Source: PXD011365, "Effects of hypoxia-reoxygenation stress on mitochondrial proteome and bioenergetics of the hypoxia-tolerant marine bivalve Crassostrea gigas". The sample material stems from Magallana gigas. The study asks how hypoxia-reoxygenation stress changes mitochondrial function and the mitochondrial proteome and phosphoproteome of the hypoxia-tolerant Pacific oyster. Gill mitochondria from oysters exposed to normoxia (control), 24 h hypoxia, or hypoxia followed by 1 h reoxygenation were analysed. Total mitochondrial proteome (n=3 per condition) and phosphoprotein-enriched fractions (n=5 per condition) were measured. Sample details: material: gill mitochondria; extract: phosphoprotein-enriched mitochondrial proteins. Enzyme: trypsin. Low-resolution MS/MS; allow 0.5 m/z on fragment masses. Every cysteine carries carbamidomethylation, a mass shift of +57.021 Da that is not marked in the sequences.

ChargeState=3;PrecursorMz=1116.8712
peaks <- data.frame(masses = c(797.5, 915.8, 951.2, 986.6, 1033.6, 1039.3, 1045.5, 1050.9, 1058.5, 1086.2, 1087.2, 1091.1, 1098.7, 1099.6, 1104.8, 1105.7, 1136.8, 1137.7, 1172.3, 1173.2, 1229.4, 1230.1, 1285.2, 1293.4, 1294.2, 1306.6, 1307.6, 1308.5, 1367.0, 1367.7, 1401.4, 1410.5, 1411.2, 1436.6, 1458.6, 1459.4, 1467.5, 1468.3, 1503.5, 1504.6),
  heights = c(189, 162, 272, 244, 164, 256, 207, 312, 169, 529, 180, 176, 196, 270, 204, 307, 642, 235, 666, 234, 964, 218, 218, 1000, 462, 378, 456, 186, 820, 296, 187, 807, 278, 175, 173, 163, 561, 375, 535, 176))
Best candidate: TDQANSFQNATAQAALQAASAVMGGPTEEGQKR
Conf.: 90%
PTMs: none
Molecular formula: C137H222N44O52S
Explained intensity: 52%
Bonds covered: 11 of 32
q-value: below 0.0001
Neutral mass: 3347.592 Da
Residues whose order the peaks leave open: T1-A4, S6-F7, Q13-A14, L16-M23, G24-R33
Peak assignments: 915.8 (y18++), 951.2 (y19++), 986.6 (y20++ or b20-H2O++), 1050.9 (y21++), 1058.5 (y10+), 1086.2 (y22++), 1136.8 (y23++), 1172.3 (y24++), 1229.4 (y25++), 1293.4 (y26++), 1367.0 (y27++ or b28++), 1401.4 (y28-H2O++), 1410.5 (y28++), 1467.5 (y29++)